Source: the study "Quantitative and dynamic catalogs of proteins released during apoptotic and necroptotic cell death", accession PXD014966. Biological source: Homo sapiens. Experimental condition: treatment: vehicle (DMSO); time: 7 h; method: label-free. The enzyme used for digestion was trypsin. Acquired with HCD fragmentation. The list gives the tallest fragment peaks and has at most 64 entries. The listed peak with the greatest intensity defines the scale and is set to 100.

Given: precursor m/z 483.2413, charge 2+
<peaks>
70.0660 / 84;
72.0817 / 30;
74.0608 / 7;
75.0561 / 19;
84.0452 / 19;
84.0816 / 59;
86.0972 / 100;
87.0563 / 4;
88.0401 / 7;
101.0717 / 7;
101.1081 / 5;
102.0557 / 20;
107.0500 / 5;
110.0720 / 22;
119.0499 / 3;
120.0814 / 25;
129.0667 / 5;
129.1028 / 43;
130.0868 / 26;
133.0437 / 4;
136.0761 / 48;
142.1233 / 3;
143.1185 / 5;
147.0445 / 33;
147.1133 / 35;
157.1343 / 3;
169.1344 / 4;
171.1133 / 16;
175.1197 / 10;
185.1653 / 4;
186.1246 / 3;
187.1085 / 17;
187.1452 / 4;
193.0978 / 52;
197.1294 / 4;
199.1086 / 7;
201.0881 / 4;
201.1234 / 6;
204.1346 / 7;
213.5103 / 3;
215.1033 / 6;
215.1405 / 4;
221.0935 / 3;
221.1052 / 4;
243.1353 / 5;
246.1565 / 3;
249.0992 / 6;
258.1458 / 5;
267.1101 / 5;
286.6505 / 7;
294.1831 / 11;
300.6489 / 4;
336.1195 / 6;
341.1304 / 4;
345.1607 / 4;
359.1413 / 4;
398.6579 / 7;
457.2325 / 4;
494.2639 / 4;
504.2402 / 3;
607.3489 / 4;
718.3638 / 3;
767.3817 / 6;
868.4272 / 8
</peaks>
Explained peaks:
147.1133  y1 +K
294.1831  y2 +F
494.2639  y4 +AE
607.3489  y5 +L
767.3817  y6 +C[+57.0215]
868.4272  y7 +T
199.1086  b2 +PT
359.1413  b3 +C[+57.0215]
129.1028  y1-H2O
130.0868  y1-NH3
341.1304  b3-H2O
171.1133  a2
345.1607  int C[+57.0215]LA
70.0660  immonium P
74.0608  immonium T
84.0452  immonium E-H2O
84.0816  immonium K-NH3
86.0972  immonium L/I
101.1081  immonium K
102.0557  immonium E
120.0814  immonium F
133.0437  immonium C(cam)
What it could be:
* PTC[+57.0215]LAEFK 99%
PTMs: carbamidomethylation on C3
Molecular formula: C43H68N10O13S
Calculated monoisotopic mass: 964.4688 Da
Matched intensity: 56%
Backbone bonds with an ion: 6 of 7
Source protein: Protein-tyrosine kinase 2-beta (PTK2B, Q14289)
Species: Homo sapiens